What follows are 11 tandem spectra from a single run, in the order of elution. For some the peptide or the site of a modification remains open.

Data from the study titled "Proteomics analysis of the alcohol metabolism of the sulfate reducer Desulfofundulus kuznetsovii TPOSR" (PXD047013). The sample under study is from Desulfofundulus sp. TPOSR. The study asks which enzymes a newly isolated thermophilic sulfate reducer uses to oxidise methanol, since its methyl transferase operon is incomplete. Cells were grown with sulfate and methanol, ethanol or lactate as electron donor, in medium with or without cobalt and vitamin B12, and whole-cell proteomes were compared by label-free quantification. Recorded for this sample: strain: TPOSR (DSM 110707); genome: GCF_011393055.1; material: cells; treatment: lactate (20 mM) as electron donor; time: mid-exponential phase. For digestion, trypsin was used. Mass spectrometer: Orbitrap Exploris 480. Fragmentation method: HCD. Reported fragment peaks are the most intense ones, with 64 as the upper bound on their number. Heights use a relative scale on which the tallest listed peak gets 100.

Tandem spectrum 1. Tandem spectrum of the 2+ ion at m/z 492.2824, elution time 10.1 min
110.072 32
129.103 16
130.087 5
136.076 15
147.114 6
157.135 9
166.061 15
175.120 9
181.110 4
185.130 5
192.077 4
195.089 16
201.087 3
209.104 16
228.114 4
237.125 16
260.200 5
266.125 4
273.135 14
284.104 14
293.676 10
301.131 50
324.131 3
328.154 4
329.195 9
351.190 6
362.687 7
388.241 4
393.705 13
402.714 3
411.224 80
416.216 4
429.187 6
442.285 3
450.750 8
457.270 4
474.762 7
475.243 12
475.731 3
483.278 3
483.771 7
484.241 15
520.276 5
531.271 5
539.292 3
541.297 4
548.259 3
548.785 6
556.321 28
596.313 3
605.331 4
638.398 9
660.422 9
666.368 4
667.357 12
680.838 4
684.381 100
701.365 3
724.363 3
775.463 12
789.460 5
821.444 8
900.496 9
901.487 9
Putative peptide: AHHHLQLK, about even
Observed mass: 982.550 Da
Fragment ions:
110.072 32 imm. H
129.103 16 y1-H2O+
130.087 5 y1-NH3+
136.076 15 n/a
147.114 6 y1+
157.135 9 n/a
166.061 15 n/a
175.120 9 n/a
181.110 4 a2+
185.130 5 n/a
192.077 4 n/a
195.089 16 n/a
201.087 3 n/a
209.104 16 b2+
228.114 4 n/a
237.125 16 n/a
260.200 5 y2+
266.125 4 n/a
273.135 14 n/a
284.104 14 n/a
293.676 10 n/a
301.131 50 n/a
324.131 3 n/a
328.154 4 b3-H2O+
329.195 9 n/a
351.190 6 n/a
362.687 7 b6++
388.241 4 n/a
393.705 13 n/a
402.714 3 n/a
411.224 80 n/a
416.216 4 n/a
429.187 6 n/a
442.285 3 n/a
450.750 8 n/a
457.270 4 n/a
474.762 7 n/a
475.243 12 n/a
475.731 3 n/a
483.278 3 precursor-H2O++
483.771 7 precursor-NH3++
484.241 15 n/a
520.276 5 n/a
531.271 5 n/a
539.292 3 n/a
541.297 4 n/a
548.259 3 n/a
548.785 6 n/a
556.321 28 n/a
596.313 3 b5+
605.331 4 n/a
638.398 9 y5+
660.422 9 n/a
666.368 4 n/a
667.357 12 n/a
680.838 4 n/a
684.381 100 n/a
701.365 3 n/a
724.363 3 b6+
775.463 12 y6+
789.460 5 n/a
821.444 8 n/a
900.496 9 n/a
901.487 9 n/a

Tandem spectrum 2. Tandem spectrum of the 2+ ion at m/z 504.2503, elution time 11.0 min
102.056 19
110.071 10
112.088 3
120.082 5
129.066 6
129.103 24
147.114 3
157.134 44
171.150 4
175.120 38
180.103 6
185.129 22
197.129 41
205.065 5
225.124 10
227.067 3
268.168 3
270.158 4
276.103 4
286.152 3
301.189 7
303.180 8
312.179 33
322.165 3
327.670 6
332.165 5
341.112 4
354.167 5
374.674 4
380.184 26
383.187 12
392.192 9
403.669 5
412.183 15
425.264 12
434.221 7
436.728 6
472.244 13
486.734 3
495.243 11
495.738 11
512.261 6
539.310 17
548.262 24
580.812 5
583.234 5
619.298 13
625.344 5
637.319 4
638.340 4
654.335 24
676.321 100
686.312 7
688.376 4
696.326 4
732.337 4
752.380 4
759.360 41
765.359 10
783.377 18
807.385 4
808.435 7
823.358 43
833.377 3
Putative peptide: [-18.0106]-EIEDNIHR, more likely than not
Observed mass: 1006.486 Da
Fragment ions:
102.056 19 imm. E
110.071 10 imm. H
112.088 3 imm. R-NH3
120.082 5 n/a
129.066 6 n/a
129.103 24 n/a
147.114 3 n/a
157.134 44 n/a
171.150 4 n/a
175.120 38 y1+
180.103 6 n/a
185.129 22 n/a
197.129 41 a2+
205.065 5 n/a
225.124 10 b2+
227.067 3 n/a
268.168 3 n/a
270.158 4 y4++
276.103 4 n/a
286.152 3 n/a
301.189 7 n/a
303.180 8 n/a
312.179 33 y2+
322.165 3 n/a
327.670 6 y5++
332.165 5 n/a
341.112 4 n/a
354.167 5 b3+
374.674 4 n/a
380.184 26 n/a
383.187 12 y6-H2O++
392.192 9 y6++
403.669 5 n/a
412.183 15 n/a
425.264 12 y3+
434.221 7 n/a
436.728 6 n/a
472.244 13 n/a
486.734 3 n/a
495.243 11 precursor-H2O++
495.738 11 precursor-NH3++
512.261 6 n/a
539.310 17 y4+
548.262 24 n/a
580.812 5 n/a
583.234 5 b5+
619.298 13 n/a
625.344 5 n/a
637.319 4 n/a
638.340 4 n/a
654.335 24 y5+
676.321 100 n/a
686.312 7 n/a
688.376 4 n/a
696.326 4 b6+
732.337 4 n/a
752.380 4 n/a
759.360 41 n/a
765.359 10 y6-H2O+
783.377 18 y6+
807.385 4 n/a
808.435 7 n/a
823.358 43 n/a
833.377 3 b7+

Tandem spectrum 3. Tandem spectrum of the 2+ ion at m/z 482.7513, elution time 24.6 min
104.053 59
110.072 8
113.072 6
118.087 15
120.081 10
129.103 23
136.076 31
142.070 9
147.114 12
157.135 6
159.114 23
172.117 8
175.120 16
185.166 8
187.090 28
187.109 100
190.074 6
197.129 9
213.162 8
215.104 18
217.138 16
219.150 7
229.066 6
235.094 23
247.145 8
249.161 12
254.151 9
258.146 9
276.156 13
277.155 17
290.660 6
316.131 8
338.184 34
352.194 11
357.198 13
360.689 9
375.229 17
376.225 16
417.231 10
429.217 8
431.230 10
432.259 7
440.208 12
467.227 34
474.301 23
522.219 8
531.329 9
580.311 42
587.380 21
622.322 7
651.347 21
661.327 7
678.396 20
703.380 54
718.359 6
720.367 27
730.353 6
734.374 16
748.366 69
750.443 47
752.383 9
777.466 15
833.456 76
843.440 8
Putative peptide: MLS[-18.0106]ALEYR, highly likely
Chemical formula: C43H69N11O12S
Theoretical neutral mass: 963.4848 Da
Observed mass: 963.488 Da
Stretches of unproven order: none
Fragment ions:
104.053 59 imm. M
110.072 8 n/a
113.072 6 n/a
118.087 15 n/a
120.081 10 n/a
129.103 23 n/a
136.076 31 imm. Y
142.070 9 n/a
147.114 12 n/a
157.135 6 n/a
159.114 23 n/a
172.117 8 n/a
175.120 16 y1+
185.166 8 n/a
187.090 28 n/a
187.109 100 n/a
190.074 6 n/a
197.129 9 n/a
213.162 8 n/a
215.104 18 n/a
217.138 16 a2+
219.150 7 n/a
229.066 6 n/a
235.094 23 n/a
247.145 8 n/a
249.161 12 n/a
254.151 9 LS[-18.0106]A internal
258.146 9 n/a
276.156 13 n/a
277.155 17 n/a
290.660 6 y4++
316.131 8 n/a
338.184 34 y2+
352.194 11 n/a
357.198 13 n/a
360.689 9 y6++
375.229 17 n/a
376.225 16 n/a
417.231 10 y7++
429.217 8 n/a
431.230 10 n/a
432.259 7 n/a
440.208 12 n/a
467.227 34 y3+
474.301 23 n/a
522.219 8 n/a
531.329 9 n/a
580.311 42 y4+
587.380 21 n/a
622.322 7 n/a
651.347 21 y5+
661.327 7 n/a
678.396 20 n/a
703.380 54 n/a
718.359 6 n/a
720.367 27 y6+
730.353 6 n/a
734.374 16 n/a
748.366 69 n/a
750.443 47 n/a
752.383 9 n/a
777.466 15 n/a
833.456 76 y7+
843.440 8 n/a

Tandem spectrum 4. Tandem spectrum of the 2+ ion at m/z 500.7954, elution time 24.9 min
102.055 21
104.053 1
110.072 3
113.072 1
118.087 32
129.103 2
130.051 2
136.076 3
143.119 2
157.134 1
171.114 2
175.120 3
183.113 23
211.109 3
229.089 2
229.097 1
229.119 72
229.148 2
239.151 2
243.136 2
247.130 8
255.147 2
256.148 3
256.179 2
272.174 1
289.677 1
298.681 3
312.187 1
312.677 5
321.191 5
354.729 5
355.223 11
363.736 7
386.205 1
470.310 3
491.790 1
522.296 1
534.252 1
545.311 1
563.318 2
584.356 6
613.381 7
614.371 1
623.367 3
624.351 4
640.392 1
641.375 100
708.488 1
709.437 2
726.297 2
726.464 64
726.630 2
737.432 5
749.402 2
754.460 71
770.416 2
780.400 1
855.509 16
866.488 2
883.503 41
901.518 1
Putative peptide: VRLTNGIEV, almost certain
Chemical formula: C43H77N13O14
Theoretical neutral mass: 999.5713 Da
Observed mass: 999.576 Da
Specificity: one end was not made by the enzyme
Stretches of unproven order: L3-T4
Fragment ions:
102.055 21 imm. E
104.053 1 n/a
110.072 3 n/a
113.072 1 n/a
118.087 32 y1+
129.103 2 n/a
130.051 2 n/a
136.076 3 n/a
143.119 2 GI-CO internal
157.134 1 n/a
171.114 2 GI internal
175.120 3 n/a
183.113 23 n/a
211.109 3 n/a
229.089 2 n/a
229.097 1 n/a
229.119 72 y2-H2O+
229.148 2 n/a
239.151 2 b2-NH3+
243.136 2 IE internal
247.130 8 y2+
255.147 2 n/a
256.148 3 n/a
256.179 2 b2+
272.174 1 n/a
289.677 1 n/a
298.681 3 n/a
312.187 1 b6-H2O++
312.677 5 b6-NH3++
321.191 5 b6++
354.729 5 n/a
355.223 11 n/a
363.736 7 n/a
386.205 1 LTNG internal
470.310 3 b4+
491.790 1 precursor-H2O++
522.296 1 n/a
534.252 1 n/a
545.311 1 n/a
563.318 2 n/a
584.356 6 b5+
613.381 7 a6+
614.371 1 n/a
623.367 3 b6-H2O+
624.351 4 b6-NH3+
640.392 1 n/a
641.375 100 b6+
708.488 1 n/a
709.437 2 n/a
726.297 2 n/a
726.464 64 a7+
726.630 2 n/a
737.432 5 b7-NH3+
749.402 2 n/a
754.460 71 b7+
770.416 2 n/a
780.400 1 n/a
855.509 16 a8+
866.488 2 n/a
883.503 41 b8+
901.518 1 y8+

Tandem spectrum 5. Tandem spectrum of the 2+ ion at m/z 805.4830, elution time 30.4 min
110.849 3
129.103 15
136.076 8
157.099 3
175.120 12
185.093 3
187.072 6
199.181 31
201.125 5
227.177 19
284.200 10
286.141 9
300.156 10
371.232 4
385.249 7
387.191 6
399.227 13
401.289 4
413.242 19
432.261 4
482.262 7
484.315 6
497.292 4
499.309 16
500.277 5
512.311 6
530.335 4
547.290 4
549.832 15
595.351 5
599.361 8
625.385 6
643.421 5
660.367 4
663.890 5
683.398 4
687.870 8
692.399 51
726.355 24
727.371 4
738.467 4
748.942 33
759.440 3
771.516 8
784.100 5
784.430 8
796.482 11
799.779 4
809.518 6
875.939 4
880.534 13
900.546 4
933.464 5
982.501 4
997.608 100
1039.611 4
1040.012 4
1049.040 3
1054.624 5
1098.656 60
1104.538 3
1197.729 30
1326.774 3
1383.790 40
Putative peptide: ILGEVTPEKLE[+14.0157]IVR, more likely than not; ILGEVTPEKLEIVR[+14.0157], less likely
The peaks do not settle the modification site.
Observed mass: 1608.951 Da
Fragment ions (first sequence):
110.849 3 n/a
129.103 15 n/a
136.076 8 n/a
157.099 3 n/a
175.120 12 y1+
185.093 3 n/a
187.072 6 GE internal
199.181 31 a2+
201.125 5 VT internal
227.177 19 b2+
284.200 10 b3+
286.141 9 GEV internal
300.156 10 LGE internal
371.232 4 EKL internal
385.249 7 a4+
387.191 6 GEVT internal
399.227 13 LGEV internal
401.289 4 n/a
413.242 19 b4+
432.261 4 n/a
482.262 7 n/a
484.315 6 a5+
497.292 4 n/a
499.309 16 y8++
500.277 5 n/a
512.311 6 b5+
530.335 4 y4+
547.290 4 n/a
549.832 15 y9++
595.351 5 b6-H2O+
599.361 8 y10++
625.385 6 n/a
643.421 5 y5+
660.367 4 n/a
663.890 5 y11++
683.398 4 y12-H2O++
687.870 8 n/a
692.399 51 y12++
726.355 24 n/a
727.371 4 n/a
738.467 4 n/a
748.942 33 y13++
759.440 3 n/a
771.516 8 y6+
784.100 5 n/a
784.430 8 n/a
796.482 11 precursor-H2O++
799.779 4 n/a
809.518 6 n/a
875.939 4 n/a
880.534 13 n/a
900.546 4 y7+
933.464 5 n/a
982.501 4 n/a
997.608 100 y8+
1039.611 4 n/a
1040.012 4 n/a
1049.040 3 n/a
1054.624 5 n/a
1098.656 60 y9+
1104.538 3 n/a
1197.729 30 y10+
1326.774 3 y11+
1383.790 40 y12+

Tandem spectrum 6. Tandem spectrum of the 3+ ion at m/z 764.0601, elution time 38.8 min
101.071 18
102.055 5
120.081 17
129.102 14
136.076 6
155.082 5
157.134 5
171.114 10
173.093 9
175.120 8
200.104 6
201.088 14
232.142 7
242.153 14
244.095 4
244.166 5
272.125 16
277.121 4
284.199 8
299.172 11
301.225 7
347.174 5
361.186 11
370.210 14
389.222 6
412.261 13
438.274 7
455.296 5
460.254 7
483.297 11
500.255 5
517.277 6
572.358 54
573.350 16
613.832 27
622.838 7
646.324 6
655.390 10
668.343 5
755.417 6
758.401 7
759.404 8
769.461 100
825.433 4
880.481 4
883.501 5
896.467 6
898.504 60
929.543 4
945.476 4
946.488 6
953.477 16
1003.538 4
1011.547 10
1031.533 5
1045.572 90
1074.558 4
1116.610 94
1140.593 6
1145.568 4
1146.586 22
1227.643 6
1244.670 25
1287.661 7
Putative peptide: AEAINFDQIFEGAVEPGKEPK with an M+1 precursor, more likely than not
Observed mass: 2289.158 Da (M+1 peak)
Fragment ions:
101.071 18 imm. Q
102.055 5 imm. E
120.081 17 imm. F
129.102 14 y1-H2O+
136.076 6 n/a
155.082 5 n/a
157.134 5 n/a
171.114 10 n/a
173.093 9 a2+
175.120 8 n/a
200.104 6 n/a
201.088 14 b2+
232.142 7 n/a
242.153 14 y4-H2O++
244.095 4 n/a
244.166 5 y2+
272.125 16 b3+
277.121 4 n/a
284.199 8 n/a
299.172 11 n/a
301.225 7 n/a
347.174 5 n/a
361.186 11 n/a
370.210 14 n/a
389.222 6 n/a
412.261 13 n/a
438.274 7 n/a
455.296 5 n/a
460.254 7 n/a
483.297 11 y4-H2O+
500.255 5 n/a
517.277 6 n/a
572.358 54 n/a
573.350 16 n/a
613.832 27 n/a
622.838 7 n/a
646.324 6 b6+
655.390 10 n/a
668.343 5 n/a
755.417 6 n/a
758.401 7 n/a
759.404 8 n/a
769.461 100 n/a
825.433 4 n/a
880.481 4 n/a
883.501 5 y8+
896.467 6 n/a
898.504 60 n/a
929.543 4 n/a
945.476 4 n/a
946.488 6 n/a
953.477 16 n/a
1003.538 4 n/a
1011.547 10 y10+
1031.533 5 n/a
1045.572 90 n/a
1074.558 4 n/a
1116.610 94 n/a
1140.593 6 y11+
1145.568 4 n/a
1146.586 22 n/a
1227.643 6 n/a
1244.670 25 n/a
1287.661 7 y12+

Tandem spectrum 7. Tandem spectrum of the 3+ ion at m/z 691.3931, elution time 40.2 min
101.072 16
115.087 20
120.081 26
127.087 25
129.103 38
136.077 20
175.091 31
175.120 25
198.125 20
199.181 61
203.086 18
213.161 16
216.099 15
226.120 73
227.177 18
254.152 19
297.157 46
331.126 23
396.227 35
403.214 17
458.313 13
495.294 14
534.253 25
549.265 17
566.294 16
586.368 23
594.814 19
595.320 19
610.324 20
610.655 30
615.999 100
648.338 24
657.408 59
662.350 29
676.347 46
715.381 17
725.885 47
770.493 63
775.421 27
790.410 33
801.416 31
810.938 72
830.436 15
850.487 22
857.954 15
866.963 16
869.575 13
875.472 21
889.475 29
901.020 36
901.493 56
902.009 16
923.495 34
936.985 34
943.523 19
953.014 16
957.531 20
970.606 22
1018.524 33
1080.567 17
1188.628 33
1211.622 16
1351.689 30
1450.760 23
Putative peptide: LLPQAVVYGIE[+14.0157]VQK[+14.0157]MMPK, less likely
Observed mass: 2071.157 Da
Fragment ions:
101.072 16 n/a
115.087 20 n/a
120.081 26 n/a
127.087 25 n/a
129.103 38 n/a
136.077 20 imm. Y
175.091 31 n/a
175.120 25 n/a
198.125 20 n/a
199.181 61 a2+
203.086 18 n/a
213.161 16 n/a
216.099 15 n/a
226.120 73 n/a
227.177 18 b2+
254.152 19 n/a
297.157 46 n/a
331.126 23 n/a
396.227 35 n/a
403.214 17 n/a
458.313 13 n/a
495.294 14 n/a
534.253 25 n/a
549.265 17 n/a
566.294 16 n/a
586.368 23 n/a
594.814 19 y10++
595.320 19 y10++ M+1
610.324 20 n/a
610.655 30 n/a
615.999 100 y16+++
648.338 24 y5+
657.408 59 n/a
662.350 29 n/a
676.347 46 y11++
715.381 17 n/a
725.885 47 y12++
770.493 63 n/a
775.421 27 y13++
790.410 33 n/a
801.416 31 n/a
810.938 72 y14++
830.436 15 n/a
850.487 22 n/a
857.954 15 n/a
866.963 16 n/a
869.575 13 n/a
875.472 21 y7+
889.475 29 n/a
901.020 36 n/a
901.493 56 n/a
902.009 16 n/a
923.495 34 y16++
936.985 34 n/a
943.523 19 n/a
953.014 16 n/a
957.531 20 n/a
970.606 22 n/a
1018.524 33 y8+
1080.567 17 n/a
1188.628 33 y10+
1211.622 16 n/a
1351.689 30 y11+
1450.760 23 y12+

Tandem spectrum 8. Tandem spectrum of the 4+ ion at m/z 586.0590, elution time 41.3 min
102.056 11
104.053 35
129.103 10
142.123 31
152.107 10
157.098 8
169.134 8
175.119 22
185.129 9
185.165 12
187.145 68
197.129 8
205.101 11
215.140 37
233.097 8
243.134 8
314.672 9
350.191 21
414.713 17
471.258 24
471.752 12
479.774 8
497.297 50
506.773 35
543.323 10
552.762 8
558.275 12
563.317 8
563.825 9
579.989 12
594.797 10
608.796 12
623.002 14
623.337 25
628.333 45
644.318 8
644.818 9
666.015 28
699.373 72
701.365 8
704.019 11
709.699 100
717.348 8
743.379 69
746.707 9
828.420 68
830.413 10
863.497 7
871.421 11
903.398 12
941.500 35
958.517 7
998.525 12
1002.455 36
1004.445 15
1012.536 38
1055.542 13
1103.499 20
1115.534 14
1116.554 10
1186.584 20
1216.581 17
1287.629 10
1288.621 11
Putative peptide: no confident match
Observed mass: 2340.207 Da

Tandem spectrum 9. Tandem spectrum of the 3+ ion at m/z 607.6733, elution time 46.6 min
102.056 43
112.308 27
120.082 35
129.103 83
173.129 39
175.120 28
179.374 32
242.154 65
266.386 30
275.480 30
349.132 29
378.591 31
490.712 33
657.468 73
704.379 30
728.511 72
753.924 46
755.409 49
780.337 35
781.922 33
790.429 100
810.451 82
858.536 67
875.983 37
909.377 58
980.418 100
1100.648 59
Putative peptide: AGLANMAEEALAGLKVIK with a sodium ion in place of a proton (+21.982 Da) (unlocalised), about even
Observed mass: 1819.998 Da
Fragment ions:
102.056 43 imm. E
112.308 27 n/a
120.082 35 n/a
129.103 83 y1-H2O+
173.129 39 n/a
175.120 28 n/a
179.374 32 n/a
242.154 65 b3+
266.386 30 n/a
275.480 30 n/a
349.132 29 n/a
378.591 31 n/a
490.712 33 n/a
657.468 73 y6+
704.379 30 n/a
728.511 72 y7+
753.924 46 n/a
755.409 49 n/a
780.337 35 b8+
781.922 33 y15-NH3++
790.429 100 y15++
810.451 82 n/a
858.536 67 n/a
875.983 37 n/a
909.377 58 b9+
980.418 100 b10+
1100.648 59 n/a

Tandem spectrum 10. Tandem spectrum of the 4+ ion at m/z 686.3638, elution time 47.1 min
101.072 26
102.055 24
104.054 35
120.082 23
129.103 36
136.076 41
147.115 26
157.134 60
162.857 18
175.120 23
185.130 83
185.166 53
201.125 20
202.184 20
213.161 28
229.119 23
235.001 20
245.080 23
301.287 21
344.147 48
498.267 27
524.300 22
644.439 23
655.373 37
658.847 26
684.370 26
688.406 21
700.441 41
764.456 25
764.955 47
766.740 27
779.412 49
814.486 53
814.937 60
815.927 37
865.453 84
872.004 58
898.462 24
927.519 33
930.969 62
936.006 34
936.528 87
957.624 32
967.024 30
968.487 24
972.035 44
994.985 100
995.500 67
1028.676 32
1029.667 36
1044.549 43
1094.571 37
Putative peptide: LVEDVVVGAMTAESALSYFRRTAD[+14.0157]K, less likely; LVEDVVVGAMTAE[+14.0157]SALSYFRRTADK, less likely; LVEDVVVGAMTAESALSYFRR[+14.0157]TADK, less likely; LVEDVVVGAMTAESALSYFR[+14.0157]RTADK, less likely
The peaks do not settle the modification site.
Observed mass: 2741.426 Da
Fragment ions (first sequence):
101.072 26 n/a
102.055 24 imm. E
104.054 35 imm. M
120.082 23 imm. F
129.103 36 y1-H2O+
136.076 41 imm. Y
147.115 26 y1+
157.134 60 n/a
162.857 18 n/a
175.120 23 n/a
185.130 83 n/a
185.166 53 a2+
201.125 20 n/a
202.184 20 n/a
213.161 28 b2+
229.119 23 n/a
235.001 20 n/a
245.080 23 n/a
301.287 21 n/a
344.147 48 VED internal
498.267 27 n/a
524.300 22 n/a
644.439 23 n/a
655.373 37 b6+
658.847 26 n/a
684.370 26 n/a
688.406 21 n/a
700.441 41 n/a
764.456 25 n/a
764.955 47 n/a
766.740 27 n/a
779.412 49 y13++
814.486 53 n/a
814.937 60 y14++
815.927 37 n/a
865.453 84 y15++
872.004 58 n/a
898.462 24 n/a
927.519 33 n/a
930.969 62 y16++
936.006 34 n/a
936.528 87 n/a
957.624 32 n/a
967.024 30 n/a
968.487 24 n/a
972.035 44 n/a
994.985 100 n/a
995.500 67 n/a
1028.676 32 n/a
1029.667 36 n/a
1044.549 43 y19++
1094.571 37 n/a

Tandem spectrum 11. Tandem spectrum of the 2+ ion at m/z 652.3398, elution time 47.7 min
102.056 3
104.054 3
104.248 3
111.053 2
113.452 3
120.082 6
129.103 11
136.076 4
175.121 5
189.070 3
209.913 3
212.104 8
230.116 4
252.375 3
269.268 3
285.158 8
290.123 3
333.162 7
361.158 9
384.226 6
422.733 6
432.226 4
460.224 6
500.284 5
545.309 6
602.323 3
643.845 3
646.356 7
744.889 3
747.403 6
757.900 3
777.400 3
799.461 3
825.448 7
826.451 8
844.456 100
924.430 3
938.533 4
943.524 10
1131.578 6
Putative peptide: ATGMVPTTAIGER, almost certain
Chemical formula: C54H94N16O19S
Theoretical neutral mass: 1302.6602 Da
Observed mass: 1302.665 Da
Specificity: one end was not made by the enzyme
Stretches of unproven order: A1-T2, A9-E12
Fragment ions:
102.056 3 imm. E
104.054 3 imm. M
104.248 3 n/a
111.053 2 n/a
113.452 3 n/a
120.082 6 n/a
129.103 11 n/a
136.076 4 n/a
175.121 5 y1+
189.070 3 GM internal
209.913 3 n/a
212.104 8 b3-H2O+
230.116 4 b3+
252.375 3 n/a
269.268 3 n/a
285.158 8 n/a
290.123 3 n/a
333.162 7 a4+
361.158 9 b4+
384.226 6 n/a
422.733 6 y8++
432.226 4 n/a
460.224 6 b5+
500.284 5 n/a
545.309 6 y5+
602.323 3 n/a
643.845 3 n/a
646.356 7 y6+
744.889 3 n/a
747.403 6 y7+
757.900 3 n/a
777.400 3 n/a
799.461 3 n/a
825.448 7 n/a
826.451 8 y8-H2O+
844.456 100 y8+
924.430 3 n/a
938.533 4 n/a
943.524 10 y9+
1131.578 6 y11+